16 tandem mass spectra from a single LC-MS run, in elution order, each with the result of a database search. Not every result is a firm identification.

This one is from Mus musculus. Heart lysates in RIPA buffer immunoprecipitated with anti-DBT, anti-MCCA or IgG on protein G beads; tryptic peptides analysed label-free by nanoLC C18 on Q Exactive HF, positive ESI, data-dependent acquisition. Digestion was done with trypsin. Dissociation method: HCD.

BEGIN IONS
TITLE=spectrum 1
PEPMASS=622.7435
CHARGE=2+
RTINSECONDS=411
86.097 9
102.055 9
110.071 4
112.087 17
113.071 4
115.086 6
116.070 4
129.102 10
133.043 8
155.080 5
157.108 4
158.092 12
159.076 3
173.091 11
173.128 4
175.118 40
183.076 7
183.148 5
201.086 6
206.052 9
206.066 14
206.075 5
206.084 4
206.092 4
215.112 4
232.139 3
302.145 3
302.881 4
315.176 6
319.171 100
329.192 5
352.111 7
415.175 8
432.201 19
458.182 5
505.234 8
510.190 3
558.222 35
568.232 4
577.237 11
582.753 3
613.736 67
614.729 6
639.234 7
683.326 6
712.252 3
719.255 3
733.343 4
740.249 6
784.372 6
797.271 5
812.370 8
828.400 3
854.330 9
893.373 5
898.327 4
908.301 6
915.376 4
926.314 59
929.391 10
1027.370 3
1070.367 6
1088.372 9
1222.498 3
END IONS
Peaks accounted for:
mz,ion
102.055,a1
112.087,immonium R-NH3
133.043,immonium C(cam)
157.108,y1-H2O
158.092,y1-NH3
173.091,a2
175.118,y1
183.076,b2-H2O
201.086,b2
215.112,y2-NH3
232.139,y2
302.145,y3-NH3
319.171,y3
352.111,b3
505.234,y5
558.222,y10^2
613.736,p-H2O^2
712.252,a6
733.343,y7
740.249,b6
893.373,y8
908.301,b8-H2O
926.314,b8
1027.370,y9-NH3
1070.367,b10
Hits:
#1 EAEC[+57.0215]VEADSGR and a sodium ion in place of a proton (+21.982 Da), position not fixed by the fragments (prob. 90%)

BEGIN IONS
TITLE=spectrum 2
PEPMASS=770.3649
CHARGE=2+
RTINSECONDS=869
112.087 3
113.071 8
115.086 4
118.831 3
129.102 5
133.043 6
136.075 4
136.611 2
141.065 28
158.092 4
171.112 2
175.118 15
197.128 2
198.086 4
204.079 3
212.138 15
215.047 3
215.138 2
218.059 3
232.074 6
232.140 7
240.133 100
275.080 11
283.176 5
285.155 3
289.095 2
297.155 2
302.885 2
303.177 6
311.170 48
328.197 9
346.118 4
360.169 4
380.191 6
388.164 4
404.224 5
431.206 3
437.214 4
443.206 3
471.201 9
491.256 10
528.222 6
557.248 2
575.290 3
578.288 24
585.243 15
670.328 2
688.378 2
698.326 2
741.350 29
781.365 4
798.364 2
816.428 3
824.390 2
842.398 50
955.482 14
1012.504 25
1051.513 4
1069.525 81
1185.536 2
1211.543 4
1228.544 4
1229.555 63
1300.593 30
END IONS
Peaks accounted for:
mz,ion
112.087,immonium R-NH3
113.071,a2
133.043,immonium C(cam)
136.075,immonium Y
141.065,b2
158.092,y1-NH3
171.112,int VA
175.118,y1
197.128,int LT-H2O
204.079,int AC[+57.0215]-CO
212.138,a3
215.138,int LT
218.059,int C[+57.0215]G
232.074,int AC[+57.0215]
232.140,y2
240.133,b3
275.080,int C[+57.0215]GG
283.176,a4
289.095,int AC[+57.0215]G
303.177,y3
311.170,b4
346.118,int AC[+57.0215]GG
388.164,int GVAC[+57.0215]
404.224,y4
443.206,a5
471.201,b5
491.256,y5
528.222,b6
557.248,a7
578.288,y6
585.243,b7
670.328,a8
698.326,b8
741.350,y7
781.365,b9-H2O
824.390,y8-H2O
842.398,y8
955.482,y9
1012.504,y10
1051.513,y11-H2O
1069.525,y11
1211.543,y12-H2O
1229.555,y12
1300.593,y13
Hits:
#1 [+26.0157]-GGVAC[+57.0215]GGLTYSSTAGR (prob. 90%)
Explained intensity: 91%

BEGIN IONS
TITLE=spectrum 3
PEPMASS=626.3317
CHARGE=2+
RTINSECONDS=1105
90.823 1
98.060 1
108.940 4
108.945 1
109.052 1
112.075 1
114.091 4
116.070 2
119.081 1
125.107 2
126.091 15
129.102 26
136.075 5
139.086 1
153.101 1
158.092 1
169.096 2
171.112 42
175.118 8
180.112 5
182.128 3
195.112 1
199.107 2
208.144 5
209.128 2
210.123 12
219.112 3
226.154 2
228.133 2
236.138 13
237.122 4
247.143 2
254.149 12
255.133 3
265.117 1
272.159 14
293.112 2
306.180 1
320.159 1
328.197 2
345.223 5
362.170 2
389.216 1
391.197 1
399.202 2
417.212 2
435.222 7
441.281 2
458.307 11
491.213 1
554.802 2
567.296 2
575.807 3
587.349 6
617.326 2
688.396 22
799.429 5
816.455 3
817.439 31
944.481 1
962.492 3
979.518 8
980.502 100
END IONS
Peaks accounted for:
mz,ion
116.070,a1
136.075,immonium Y
158.092,y1-NH3
171.112,int LG
175.118,y1
254.149,b2-H2O
255.133,b2-NH3
265.117,int YE-CO
272.159,b2
293.112,int YE
328.197,y3-NH3
345.223,y3
417.212,b3-H2O
435.222,b3
441.281,y4-NH3
458.307,y4
554.802,y9^2
587.349,y5
617.326,p-H2O^2
688.396,y6
799.429,y7-H2O
817.439,y7
962.492,y8-H2O
980.502,y8
Hits:
#1 [+42.0106]-TKYETELGLR (prob. 80%)
#2 TK[+42.0106]YETELGLR (prob. 10%)
The site of the modification is ambiguous.

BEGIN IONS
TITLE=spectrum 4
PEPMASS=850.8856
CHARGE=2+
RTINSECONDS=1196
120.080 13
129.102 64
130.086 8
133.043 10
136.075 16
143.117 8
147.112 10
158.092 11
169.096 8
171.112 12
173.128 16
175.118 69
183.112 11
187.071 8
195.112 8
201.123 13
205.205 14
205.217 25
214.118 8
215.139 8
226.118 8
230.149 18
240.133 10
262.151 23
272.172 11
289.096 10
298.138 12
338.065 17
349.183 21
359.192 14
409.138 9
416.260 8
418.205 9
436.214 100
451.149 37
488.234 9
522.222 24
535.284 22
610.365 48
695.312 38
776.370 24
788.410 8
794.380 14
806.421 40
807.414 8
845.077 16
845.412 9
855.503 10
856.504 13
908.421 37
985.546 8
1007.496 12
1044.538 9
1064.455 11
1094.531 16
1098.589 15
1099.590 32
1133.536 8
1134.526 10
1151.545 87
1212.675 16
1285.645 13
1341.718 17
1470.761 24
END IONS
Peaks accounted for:
mz,ion
133.043,immonium C(cam)
158.092,y1-NH3
175.118,y1
187.071,int EG
214.118,int VN
262.151,y2
338.065,int C[+47.9847]EG
349.183,y3
418.205,y4-H2O
436.214,y4
451.149,b4
535.284,y5
695.312,y6
776.370,y7-H2O
794.380,y7
908.421,y8
1007.496,y9
1094.531,y10
1133.536,y11-H2O
1134.526,y11-NH3
1151.545,y11
Hits:
#1 LC[+47.9847]EGVGSVNVC[+57.0215]VSSSR (prob. 85%)
Explained intensity: 47%

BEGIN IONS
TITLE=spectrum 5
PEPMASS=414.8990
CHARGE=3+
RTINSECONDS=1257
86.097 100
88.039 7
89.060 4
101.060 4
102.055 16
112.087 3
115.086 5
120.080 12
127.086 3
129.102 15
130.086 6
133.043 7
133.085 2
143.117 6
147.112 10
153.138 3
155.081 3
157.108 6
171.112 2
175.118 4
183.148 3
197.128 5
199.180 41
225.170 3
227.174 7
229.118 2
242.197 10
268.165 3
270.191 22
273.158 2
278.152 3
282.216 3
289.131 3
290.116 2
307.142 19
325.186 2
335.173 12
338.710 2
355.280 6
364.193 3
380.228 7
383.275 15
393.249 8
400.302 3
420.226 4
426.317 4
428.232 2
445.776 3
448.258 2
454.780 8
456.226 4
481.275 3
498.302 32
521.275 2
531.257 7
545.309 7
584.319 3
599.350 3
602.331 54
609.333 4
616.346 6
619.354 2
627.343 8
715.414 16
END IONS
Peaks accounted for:
mz,ion
86.097,immonium L/I
88.039,immonium D
102.055,immonium E
112.087,immonium R-NH3
127.086,b2-NH3^2
129.102,y1-H2O
130.086,y1-NH3
133.043,immonium C(cam)
147.112,y1
197.128,int LT[-18.0106]
199.180,int IL-CO
227.174,int IL
229.118,int LD
242.197,a2
270.191,b2
289.131,y2-H2O
290.116,y2-NH3
307.142,y2
355.280,a3
364.193,y6-H2O^2
383.275,b3
420.226,y3
481.275,b4-NH3
498.302,b4
599.350,a5
609.333,b5-H2O
616.346,y5
627.343,b5
Hits:
#1 RILDELT[-18.0106]LC[+57.0215]K (prob. 65%)
#2 RILDE[-18.0106]LTLC[+57.0215]K (prob. 10%)
The site of the modification is ambiguous.

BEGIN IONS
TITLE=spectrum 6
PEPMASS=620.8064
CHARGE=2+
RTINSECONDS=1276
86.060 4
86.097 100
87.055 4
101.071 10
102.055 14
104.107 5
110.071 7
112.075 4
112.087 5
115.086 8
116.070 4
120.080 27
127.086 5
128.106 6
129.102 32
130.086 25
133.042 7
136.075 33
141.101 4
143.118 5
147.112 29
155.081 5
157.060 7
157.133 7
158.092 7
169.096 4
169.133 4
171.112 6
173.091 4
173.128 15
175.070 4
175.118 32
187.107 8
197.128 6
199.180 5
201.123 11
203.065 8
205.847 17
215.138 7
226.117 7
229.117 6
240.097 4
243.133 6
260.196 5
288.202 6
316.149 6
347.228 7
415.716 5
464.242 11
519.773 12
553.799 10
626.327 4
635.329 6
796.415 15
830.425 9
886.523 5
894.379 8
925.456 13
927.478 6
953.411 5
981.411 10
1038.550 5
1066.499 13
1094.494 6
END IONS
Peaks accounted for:
mz,ion
86.097,immonium L/I
101.071,immonium Q
102.055,immonium E
129.102,y1-H2O
130.086,y1-NH3
147.112,y1
175.070,a2
203.065,b2
260.196,y2
316.149,b3
347.228,y3
519.773,y9^2
796.415,y7
894.379,b8
925.456,y8
953.411,a9
981.411,b9
1066.499,a10
1094.494,b10
Hits:
#1 SDLEAQVESLK with a sodium ion in place of a proton (+21.982 Da) (unlocalised) (prob. 90%)

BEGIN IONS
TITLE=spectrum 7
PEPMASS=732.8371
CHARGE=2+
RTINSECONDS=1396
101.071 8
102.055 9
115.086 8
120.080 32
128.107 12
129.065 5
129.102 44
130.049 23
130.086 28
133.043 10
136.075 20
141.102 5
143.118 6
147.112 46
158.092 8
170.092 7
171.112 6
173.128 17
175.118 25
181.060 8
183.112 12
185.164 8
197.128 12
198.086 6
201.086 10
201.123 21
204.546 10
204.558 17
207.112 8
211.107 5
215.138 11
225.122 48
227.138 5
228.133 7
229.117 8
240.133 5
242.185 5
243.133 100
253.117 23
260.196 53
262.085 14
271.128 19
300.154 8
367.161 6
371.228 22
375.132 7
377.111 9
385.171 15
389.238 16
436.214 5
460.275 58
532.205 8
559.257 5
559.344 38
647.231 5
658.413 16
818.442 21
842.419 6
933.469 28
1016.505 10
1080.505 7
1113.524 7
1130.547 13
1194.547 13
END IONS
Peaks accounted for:
mz,ion
102.055,immonium E
129.102,y1-H2O
130.049,a1
130.086,y1-NH3
133.043,immonium C(cam)
143.118,int VA-CO
147.112,y1
171.112,int VA
201.086,int AE
228.133,int LN
242.185,y2-H2O
243.133,a2
253.117,b2-H2O
260.196,y2
262.085,int NM[+15.9949]
271.128,b2
300.154,int VAE
367.161,b3-H2O
371.228,y3-H2O
375.132,int DC[+57.0215]V
377.111,int NM[+15.9949]D
385.171,b3
389.238,y3
460.275,y4
532.205,b4
559.344,y5
647.231,b5
658.413,y6
818.442,y7
933.469,y8
1016.505,y9-CH4SO
1080.505,y9
1130.547,y10-CH4SO
1194.547,y10
Hits:
#1 [+42.0106]-DLNM[+15.9949]DC[+57.0215]VVAEIK (prob. 80%)

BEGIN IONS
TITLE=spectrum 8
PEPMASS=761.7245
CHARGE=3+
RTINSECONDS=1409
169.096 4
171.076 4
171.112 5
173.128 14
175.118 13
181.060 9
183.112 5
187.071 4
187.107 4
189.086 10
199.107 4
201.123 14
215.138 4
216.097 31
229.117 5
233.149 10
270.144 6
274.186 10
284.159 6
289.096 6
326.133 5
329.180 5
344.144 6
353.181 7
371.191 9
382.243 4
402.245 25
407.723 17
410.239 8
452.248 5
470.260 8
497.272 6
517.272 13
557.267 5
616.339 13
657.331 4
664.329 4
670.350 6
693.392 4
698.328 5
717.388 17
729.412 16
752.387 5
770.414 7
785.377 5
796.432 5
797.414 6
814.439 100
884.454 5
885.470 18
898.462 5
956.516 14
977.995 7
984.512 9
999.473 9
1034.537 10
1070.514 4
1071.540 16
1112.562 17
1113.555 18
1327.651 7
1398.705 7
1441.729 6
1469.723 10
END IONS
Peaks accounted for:
mz,ion
169.096,int AP
171.112,int LG
173.128,int TV-CO
175.118,y1
183.112,int TV-H2O
187.071,int DA
199.107,int PT
201.123,int TV
216.097,b2
229.117,int LN[+0.9840]
270.144,int APT
326.133,int N[+0.9840]VE-H2O
329.180,b3
344.144,int N[+0.9840]VE
402.245,y3
407.723,y7^2
517.272,y4
616.339,y5
657.331,b6
664.329,b12^2
717.388,y6
770.414,b7
796.432,y7-H2O
797.414,y7-NH3
814.439,y7
885.470,y8
956.516,y9
977.995,y18^2
984.512,b9
1034.537,y19^2
1071.540,y10
1113.555,b10
1327.651,b12
1441.729,a14
1469.723,b14
Hits:
#1 SQLGDRLN[+0.9840]VEVDAAPTVDLNR (prob. 50%)

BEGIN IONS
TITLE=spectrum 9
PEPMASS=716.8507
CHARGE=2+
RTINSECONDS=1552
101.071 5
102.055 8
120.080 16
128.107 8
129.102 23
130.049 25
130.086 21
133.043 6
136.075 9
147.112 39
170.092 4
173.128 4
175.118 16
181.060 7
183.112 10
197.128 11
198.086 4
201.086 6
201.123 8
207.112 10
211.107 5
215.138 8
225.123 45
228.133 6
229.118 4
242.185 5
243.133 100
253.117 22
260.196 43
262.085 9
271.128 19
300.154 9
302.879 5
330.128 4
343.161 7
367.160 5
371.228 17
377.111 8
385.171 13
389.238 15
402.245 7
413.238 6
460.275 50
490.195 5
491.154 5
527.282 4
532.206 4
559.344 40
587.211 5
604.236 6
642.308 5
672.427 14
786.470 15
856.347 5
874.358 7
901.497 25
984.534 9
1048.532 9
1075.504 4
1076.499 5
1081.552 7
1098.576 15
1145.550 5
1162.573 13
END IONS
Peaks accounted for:
mz,ion
102.055,immonium E
129.102,y1-H2O
130.086,y1-NH3
147.112,y1
242.185,y2-H2O
243.133,a2
253.117,b2-H2O
260.196,y2
262.085,int NM[+15.9949]
271.128,b2
300.154,int LGE
343.161,int ENV
367.160,b3-H2O
371.228,y3-H2O
385.171,b3
389.238,y3
413.238,int LGEL
490.195,int M[+15.9949]ENV
532.206,b4
559.344,y5
856.347,b7-H2O
874.358,b7
901.497,y8
984.534,y9-CH4SO
1048.532,y9
1098.576,y10-CH4SO
1145.550,y10-NH3
1162.573,y10
Hits:
#1 [+42.0106]-VENM[+15.9949]ENVLGELK (prob. 45%)
#2 [+42.0106]-VEM[+15.9949]NENVLGELK (prob. 25%)
The order of two neighbouring residues is in doubt.

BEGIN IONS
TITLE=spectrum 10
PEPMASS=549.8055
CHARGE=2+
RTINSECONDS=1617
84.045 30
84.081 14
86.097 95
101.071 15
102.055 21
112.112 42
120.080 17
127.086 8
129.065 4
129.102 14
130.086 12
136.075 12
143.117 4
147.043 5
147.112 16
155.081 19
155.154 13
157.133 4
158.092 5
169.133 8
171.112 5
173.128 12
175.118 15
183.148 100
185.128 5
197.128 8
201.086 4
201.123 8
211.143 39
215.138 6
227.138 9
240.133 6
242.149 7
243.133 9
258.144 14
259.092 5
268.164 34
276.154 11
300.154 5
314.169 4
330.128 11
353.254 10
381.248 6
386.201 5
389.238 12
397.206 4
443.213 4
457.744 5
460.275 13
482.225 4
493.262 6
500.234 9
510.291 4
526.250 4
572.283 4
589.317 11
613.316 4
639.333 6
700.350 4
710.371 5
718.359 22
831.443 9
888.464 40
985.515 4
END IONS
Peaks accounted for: nothing assigned
Hits: no reliable match

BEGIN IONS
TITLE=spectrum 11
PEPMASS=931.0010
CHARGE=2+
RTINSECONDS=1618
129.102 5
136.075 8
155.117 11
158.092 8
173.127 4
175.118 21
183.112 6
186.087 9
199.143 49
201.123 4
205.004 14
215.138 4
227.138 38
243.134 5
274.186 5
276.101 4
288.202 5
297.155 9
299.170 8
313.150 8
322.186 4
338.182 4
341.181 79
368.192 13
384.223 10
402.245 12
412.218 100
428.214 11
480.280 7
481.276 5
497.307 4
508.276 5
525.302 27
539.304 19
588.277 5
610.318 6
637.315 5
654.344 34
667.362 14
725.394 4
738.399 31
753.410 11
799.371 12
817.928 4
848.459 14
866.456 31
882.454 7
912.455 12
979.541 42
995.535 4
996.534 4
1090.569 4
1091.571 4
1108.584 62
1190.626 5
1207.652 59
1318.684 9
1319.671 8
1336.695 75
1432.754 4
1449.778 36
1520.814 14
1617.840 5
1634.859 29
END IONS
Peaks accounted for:
mz,ion
158.092,y1-NH3
175.118,y1
186.087,int NA
199.143,a2
215.138,int LE-CO
227.138,b2
243.134,int LE
288.202,y2
299.170,int NAL
341.181,b3
384.223,a4
402.245,y3
412.218,b4
428.214,int NALE
497.307,a5
508.276,b5-NH3
525.302,b5
539.304,y4
637.315,b6-NH3
654.344,b6
667.362,y5
725.394,y12^2
738.399,y6
753.410,b7
817.928,y14^2
866.456,y7
882.454,b8
979.541,y8
995.535,b9
996.534,b9+i
1090.569,y9-H2O
1091.571,y9-H2O+i
1108.584,y9
1190.626,y10-NH3
1207.652,y10
1318.684,y11-H2O
1319.671,y11-NH3
1336.695,y11
1432.754,y12-NH3
1449.778,y12
1520.814,y13
1617.840,y14-NH3
1634.859,y14
Hits:
#1 [+26.0157]-TVNALEVELQAQHNLR (prob. 80%)

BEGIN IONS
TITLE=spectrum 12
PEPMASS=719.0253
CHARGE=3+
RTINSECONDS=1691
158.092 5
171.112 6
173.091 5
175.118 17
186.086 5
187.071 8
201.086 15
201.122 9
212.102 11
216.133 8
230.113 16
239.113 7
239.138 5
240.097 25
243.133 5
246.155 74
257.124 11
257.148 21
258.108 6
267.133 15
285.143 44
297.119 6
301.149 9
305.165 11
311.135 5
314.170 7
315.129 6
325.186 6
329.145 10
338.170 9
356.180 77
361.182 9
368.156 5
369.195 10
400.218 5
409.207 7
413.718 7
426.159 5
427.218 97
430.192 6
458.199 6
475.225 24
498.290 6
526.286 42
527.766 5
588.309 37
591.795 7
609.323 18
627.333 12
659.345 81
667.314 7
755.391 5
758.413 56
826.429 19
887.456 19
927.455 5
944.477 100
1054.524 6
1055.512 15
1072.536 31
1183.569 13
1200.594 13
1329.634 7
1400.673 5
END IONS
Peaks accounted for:
mz,ion
158.092,y1-NH3
171.112,int AV
173.091,int EA-CO
175.118,y1
186.086,int QG
187.071,int GE
201.086,int EA
201.122,int VT
212.102,int TQ-H2O
230.113,int TQ
240.097,int EQ-H2O
246.155,y2
257.124,int QQ
257.148,a2
258.108,int EQ
267.133,b2-H2O
285.143,b2
297.119,int QGE-H2O
301.149,int TQA
311.135,int QAE-H2O
315.129,int QGE
329.145,int QAE
338.170,b3-H2O
356.180,b3
361.182,y3
400.218,int AVTQ
409.207,b4-H2O
427.218,b4
430.192,int TQAE
458.199,y4-NH3
475.225,y4
498.290,a5
526.286,b5
527.766,y10-H2O^2
588.309,y5
591.795,y11-H2O^2
609.323,b6-H2O
627.333,b6
659.345,y6
755.391,b7
758.413,y7
826.429,b8
887.456,y8
927.455,y9-NH3
944.477,y9
1054.524,y10-H2O
1055.512,y10-NH3
1072.536,y10
1183.569,y11-NH3
1200.594,y11
1329.634,y12
1400.673,y13
Hits:
#1 [+42.0106]-LEAAVTQAEQQGEVALNDAR (prob. 85%)
Explained intensity: 93%

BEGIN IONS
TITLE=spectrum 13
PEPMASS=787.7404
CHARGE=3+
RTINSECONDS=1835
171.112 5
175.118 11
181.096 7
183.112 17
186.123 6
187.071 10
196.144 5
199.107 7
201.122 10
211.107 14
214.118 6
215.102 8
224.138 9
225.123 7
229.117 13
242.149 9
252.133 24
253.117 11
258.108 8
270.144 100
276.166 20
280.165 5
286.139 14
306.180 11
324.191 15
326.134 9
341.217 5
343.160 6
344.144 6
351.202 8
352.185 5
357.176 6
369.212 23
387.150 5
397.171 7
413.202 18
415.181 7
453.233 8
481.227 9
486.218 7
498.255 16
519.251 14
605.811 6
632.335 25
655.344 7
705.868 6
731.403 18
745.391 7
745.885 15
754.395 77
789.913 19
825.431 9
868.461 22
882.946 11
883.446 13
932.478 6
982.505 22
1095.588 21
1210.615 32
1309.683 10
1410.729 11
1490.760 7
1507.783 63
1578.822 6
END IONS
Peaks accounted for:
mz,ion
171.112,int PT-CO
175.118,y1
181.096,int PT-H2O
183.112,int TV-H2O
186.123,int NV-CO
187.071,int DA
199.107,int PT
201.122,int TV
211.107,int VE-H2O
214.118,int NV
215.102,int VD
229.117,int VE
242.149,a2
252.133,b2-H2O
253.117,b2-NH3
258.108,int DAA
270.144,b2
276.166,y2
286.139,int VDA
326.134,int EVD-H2O
341.217,a3
343.160,int NVE
344.144,int EVD
351.202,b3-H2O
352.185,b3-NH3
357.176,int LNE
369.212,b3
413.202,int PTVD
415.181,int EVDA
481.227,b4-NH3
498.255,b4
519.251,y4
605.811,y10^2
632.335,y5
655.344,y11^2
705.868,y12^2
731.403,y6
745.391,y13-H2O^2
745.885,y13-NH3^2
754.395,y13^2
789.913,y14^2
825.431,y15^2
868.461,y7
882.946,y16^2
883.446,y16^2+i
932.478,y17^2
982.505,y8
1095.588,y9
1210.615,y10
1309.683,y11
1410.729,y12
1490.760,y13-NH3
1507.783,y13
1578.822,y14
Hits:
#1 [+42.0106]-LNVEVDAAPTVDLNHVLNETR (prob. 75%)

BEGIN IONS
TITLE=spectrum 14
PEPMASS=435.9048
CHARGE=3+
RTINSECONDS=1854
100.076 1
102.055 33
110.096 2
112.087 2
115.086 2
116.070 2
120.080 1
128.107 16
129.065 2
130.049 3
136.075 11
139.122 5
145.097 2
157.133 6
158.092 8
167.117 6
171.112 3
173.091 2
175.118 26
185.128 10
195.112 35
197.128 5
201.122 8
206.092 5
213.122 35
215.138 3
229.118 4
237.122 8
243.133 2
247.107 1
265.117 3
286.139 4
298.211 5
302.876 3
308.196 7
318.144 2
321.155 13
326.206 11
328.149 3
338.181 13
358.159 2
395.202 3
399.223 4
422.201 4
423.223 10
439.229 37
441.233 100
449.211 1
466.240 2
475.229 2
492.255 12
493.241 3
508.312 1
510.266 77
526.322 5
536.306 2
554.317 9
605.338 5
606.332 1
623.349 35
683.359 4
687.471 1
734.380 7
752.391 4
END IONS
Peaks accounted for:
mz,ion
102.055,immonium E
112.087,immonium R-NH3
128.107,a1
136.075,immonium Y
145.097,int AT-CO
158.092,y1-NH3
171.112,int GL
173.091,int AT
175.118,y1
185.128,a2
195.112,b2-H2O
201.122,int LD-CO
213.122,b2
215.138,int IE-CO
229.118,int LD
237.122,int TY-CO
243.133,int IE
247.107,int TY-H2O
265.117,int TY
286.139,int GLD
298.211,a3
308.196,b3-H2O
321.155,y2-NH3
326.206,b3
338.181,y2
358.159,int DIE
399.223,int GLDI
422.201,y3-NH3
423.223,b4-H2O
439.229,y3
441.233,b4
492.255,y4-H2O
493.241,y4-NH3
510.266,y4
526.322,a5
536.306,b5-H2O
554.317,b5
605.338,y5-H2O
623.349,y5
683.359,b6
734.380,y6-H2O
752.391,y6
Hits:
#1 [+42.0106]-LGLDIEIATYR (prob. 90%)
Explained intensity: 91%

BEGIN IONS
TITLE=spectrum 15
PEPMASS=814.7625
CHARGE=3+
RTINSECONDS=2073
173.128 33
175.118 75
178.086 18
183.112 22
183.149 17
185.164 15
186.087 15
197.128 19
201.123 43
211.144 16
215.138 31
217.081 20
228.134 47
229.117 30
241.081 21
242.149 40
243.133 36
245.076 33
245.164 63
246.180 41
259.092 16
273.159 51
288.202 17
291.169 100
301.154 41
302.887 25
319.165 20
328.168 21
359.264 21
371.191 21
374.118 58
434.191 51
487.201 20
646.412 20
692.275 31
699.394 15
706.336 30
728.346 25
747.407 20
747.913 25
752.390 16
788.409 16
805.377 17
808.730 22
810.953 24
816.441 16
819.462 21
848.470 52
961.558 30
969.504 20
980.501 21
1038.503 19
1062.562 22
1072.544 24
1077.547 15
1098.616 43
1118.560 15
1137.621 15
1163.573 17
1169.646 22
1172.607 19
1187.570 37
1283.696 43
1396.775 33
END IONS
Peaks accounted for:
mz,ion
246.180,y2
291.169,a2
301.154,b2-H2O
319.165,b2
359.264,y3
371.191,int EIQ
374.118,int DEE
434.191,b3
487.201,int DEEI
646.412,y6
692.275,b5
810.953,y15-NH3^2
819.462,y15^2
848.470,y8
961.558,y9
1062.562,y19^2
1098.616,y10
1169.646,y11
1283.696,y12
1396.775,y13
Hits:
#1 [+42.0106]-LYDEEIQILNAHISDTSVIVK (prob. 85%)
Explained intensity: 39%

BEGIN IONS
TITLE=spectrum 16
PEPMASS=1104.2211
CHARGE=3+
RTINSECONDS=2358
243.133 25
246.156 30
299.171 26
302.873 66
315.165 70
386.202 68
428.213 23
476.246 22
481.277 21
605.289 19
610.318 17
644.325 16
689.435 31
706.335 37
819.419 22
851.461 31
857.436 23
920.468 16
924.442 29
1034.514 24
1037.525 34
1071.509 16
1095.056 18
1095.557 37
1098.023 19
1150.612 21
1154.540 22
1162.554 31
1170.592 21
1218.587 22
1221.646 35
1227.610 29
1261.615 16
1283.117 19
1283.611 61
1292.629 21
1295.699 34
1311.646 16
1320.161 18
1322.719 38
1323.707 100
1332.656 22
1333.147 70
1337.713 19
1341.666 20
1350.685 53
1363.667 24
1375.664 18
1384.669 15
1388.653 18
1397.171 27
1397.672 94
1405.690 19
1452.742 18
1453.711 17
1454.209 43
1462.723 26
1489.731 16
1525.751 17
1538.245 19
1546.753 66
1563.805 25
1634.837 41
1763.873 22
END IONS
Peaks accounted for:
mz,ion
243.133,int LE
246.156,y2
299.171,int NAL
315.165,b3
386.202,b4
428.213,int NALE
476.246,y4
481.277,b5-H2O
605.289,y5
610.318,b6-H2O
706.335,y6
819.419,y7
920.468,y8
1034.514,y9
1150.612,b11-H2O
1162.554,y20-H2O^2
1292.629,y22^2
1333.147,y23-H2O^2
1363.667,y12
1397.672,y24-H2O^2
1454.209,y25-H2O^2
1489.731,y26-H2O^2
1546.753,b14-NH3
Hits:
#1 TVNALEVELQAQH[+15.9949]NLRDSLENTLTETEAR (prob. 35%)